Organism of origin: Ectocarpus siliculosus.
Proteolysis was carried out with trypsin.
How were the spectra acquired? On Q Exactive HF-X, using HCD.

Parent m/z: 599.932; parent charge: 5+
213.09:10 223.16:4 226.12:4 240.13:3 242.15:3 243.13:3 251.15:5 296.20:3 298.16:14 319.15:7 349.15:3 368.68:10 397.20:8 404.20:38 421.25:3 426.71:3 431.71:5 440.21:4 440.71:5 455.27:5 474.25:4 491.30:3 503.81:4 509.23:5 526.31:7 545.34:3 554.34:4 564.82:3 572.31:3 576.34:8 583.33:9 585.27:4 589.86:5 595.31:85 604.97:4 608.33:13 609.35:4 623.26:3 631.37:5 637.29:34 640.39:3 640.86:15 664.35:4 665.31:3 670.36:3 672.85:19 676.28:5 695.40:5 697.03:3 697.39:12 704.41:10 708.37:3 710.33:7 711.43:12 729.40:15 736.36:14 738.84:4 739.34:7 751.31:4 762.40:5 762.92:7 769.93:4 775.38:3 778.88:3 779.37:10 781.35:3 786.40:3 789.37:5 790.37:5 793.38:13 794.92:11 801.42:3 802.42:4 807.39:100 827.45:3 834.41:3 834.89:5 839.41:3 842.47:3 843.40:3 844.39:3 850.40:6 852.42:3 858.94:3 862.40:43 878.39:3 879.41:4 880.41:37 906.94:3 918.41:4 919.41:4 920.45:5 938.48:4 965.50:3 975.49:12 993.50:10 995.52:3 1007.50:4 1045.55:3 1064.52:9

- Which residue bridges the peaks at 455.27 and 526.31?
  The match is alanine (A): gap 71.04, residue mass 71.04.

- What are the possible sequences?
  1) RANIAGKPVVTATQMLESM(+15.99)IKNPRPTR, 99%

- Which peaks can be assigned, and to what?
  y8^2 491.30, y9^2 564.82, y10^2 608.33, y11^2 672.85, y12^2 729.40, y13^2 794.92, y14^2 858.94, y17^2 995.52, y18^3 697.03, y20^3 762.40, b4 455.27, b5 526.31, b6 583.33, b7 711.43, b10^2 503.81, b11^2 554.34, b12^2 589.86, b13^2 640.39, b14^2 704.41, b15^2 769.93, y5-NH3 609.35, y10-CH4SO^2 576.34, y11-CH4SO^2 640.86, y11-NH3^2 664.35, y12-CH4SO^2 697.39, y13-CH4SO^2 762.92, y13-NH3^2 786.40, b11-H2O^2 545.34, b13-H2O^2 631.37, b14-H2O^2 695.40
Probably co-isolated: HIEEQVGSIPDPWHR, charge 3, m/z 600.63; its peaks: b2 251.15, y4 595.31, b5 637.29, y5 710.33, b6 736.36, b7 793.38, y6 807.39, b8 880.41, b9 993.50, y9 1064.52